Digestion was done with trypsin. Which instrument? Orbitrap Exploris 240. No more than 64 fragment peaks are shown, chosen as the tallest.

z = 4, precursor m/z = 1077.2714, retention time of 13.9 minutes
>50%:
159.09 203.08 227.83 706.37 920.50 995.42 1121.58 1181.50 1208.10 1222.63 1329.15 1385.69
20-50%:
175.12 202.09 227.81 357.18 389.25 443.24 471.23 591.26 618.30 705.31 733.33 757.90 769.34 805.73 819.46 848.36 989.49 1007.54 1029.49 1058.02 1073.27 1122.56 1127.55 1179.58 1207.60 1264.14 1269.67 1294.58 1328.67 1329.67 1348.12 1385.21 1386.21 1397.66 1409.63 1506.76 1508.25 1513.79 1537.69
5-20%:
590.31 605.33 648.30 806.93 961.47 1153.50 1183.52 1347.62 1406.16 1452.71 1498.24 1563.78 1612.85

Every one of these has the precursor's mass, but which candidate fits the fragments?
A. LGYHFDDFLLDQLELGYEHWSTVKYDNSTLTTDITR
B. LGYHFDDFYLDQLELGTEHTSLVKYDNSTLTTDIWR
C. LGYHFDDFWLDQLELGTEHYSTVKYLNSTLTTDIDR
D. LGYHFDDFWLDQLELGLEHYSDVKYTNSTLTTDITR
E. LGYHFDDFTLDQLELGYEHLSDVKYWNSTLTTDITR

The answer is D. The b and y ions that match come to 13 for A, 7 for B, 18 for C, 34 for D and 13 for E.

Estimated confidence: confident, 99%
Assigned peaks: y12 (1385.69) | y11 (1222.63) | Imm-W (159.09) | b9 (1181.50) | b8 (995.42) | y6 (706.37) | y8 (920.50) | y10 (1121.58) | y7 (819.46) | y19++ (1122.56) | y9 (1007.54) | b11 (1409.63) | y22++ (1264.14) | a4 (443.24) | b7 (848.36) | b22++ isotope (1348.12) | y23++ (1328.67) | y3 (389.25) | y18++ (1058.02) | y17++ (989.49) | int. LDQ (357.18) | b9++ (591.26) | y21++ (1207.60) | y26++ (1506.76) | b5 (618.30) | b10 (1294.58) | y1 (175.12) | b11++ (705.31) | b12++ (769.34) | b4 (471.23) | y13 (1513.79) | b6 (733.33) | b12 (1537.69) | y24++ (1385.21) | a5 (590.31) | y5 (605.33) | y14++ (806.93) | y14 (1612.85) | b22++ (1347.62) | y26-NH3++ (1498.24)